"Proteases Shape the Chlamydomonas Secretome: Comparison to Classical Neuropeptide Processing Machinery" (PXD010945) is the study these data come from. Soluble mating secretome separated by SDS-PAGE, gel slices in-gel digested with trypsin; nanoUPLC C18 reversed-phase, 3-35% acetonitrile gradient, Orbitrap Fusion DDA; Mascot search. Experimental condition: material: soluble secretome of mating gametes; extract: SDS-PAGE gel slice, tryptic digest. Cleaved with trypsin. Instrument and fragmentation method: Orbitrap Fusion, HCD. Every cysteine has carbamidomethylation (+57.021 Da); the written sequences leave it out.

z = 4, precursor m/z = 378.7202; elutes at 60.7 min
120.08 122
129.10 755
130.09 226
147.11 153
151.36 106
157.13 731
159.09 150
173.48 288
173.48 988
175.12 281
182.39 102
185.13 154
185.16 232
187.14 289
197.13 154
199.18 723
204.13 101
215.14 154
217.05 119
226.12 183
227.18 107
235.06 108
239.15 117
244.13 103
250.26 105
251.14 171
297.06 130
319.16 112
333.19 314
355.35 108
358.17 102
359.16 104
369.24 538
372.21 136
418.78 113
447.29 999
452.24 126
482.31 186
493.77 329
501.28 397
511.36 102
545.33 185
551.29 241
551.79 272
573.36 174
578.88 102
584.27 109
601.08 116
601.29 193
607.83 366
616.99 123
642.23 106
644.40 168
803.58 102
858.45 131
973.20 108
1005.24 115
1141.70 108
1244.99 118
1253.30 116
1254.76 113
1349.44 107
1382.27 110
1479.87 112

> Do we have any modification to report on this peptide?
Negative.

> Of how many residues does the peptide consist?
Residues: 13.

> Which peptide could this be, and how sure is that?
ALLIDKDNKPAWK [confident, 99%]

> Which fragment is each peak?
129.10,y1-H2O
157.13,a2
501.28,y4
607.83,y10 2+
493.77,y8 2+
333.19,y2
551.79,y9 2+ iso1
551.29,y9 2+
130.09,y1-NH3
251.14,y4 2+
185.13,b2
147.11,y1
159.09,immonium W
372.21,y6 2+
858.45,y7
359.16,int(DKD)
358.17,int(KDN)

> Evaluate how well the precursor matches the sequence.
m/z calculated: 378.7200. Resulting error: +0.6 ppm.

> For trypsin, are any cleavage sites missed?
1; cleavage was missed after K6.

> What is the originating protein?
3-hydroxyisobutyryl-CoA hydrolase (CHLRE_06g278215v5, A8J8Y6), residues 368 to 380.

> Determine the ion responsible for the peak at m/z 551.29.
mz=551.29; ion=y9 2+; description=the last 9 residues (DKDNKPAWK), charge 2+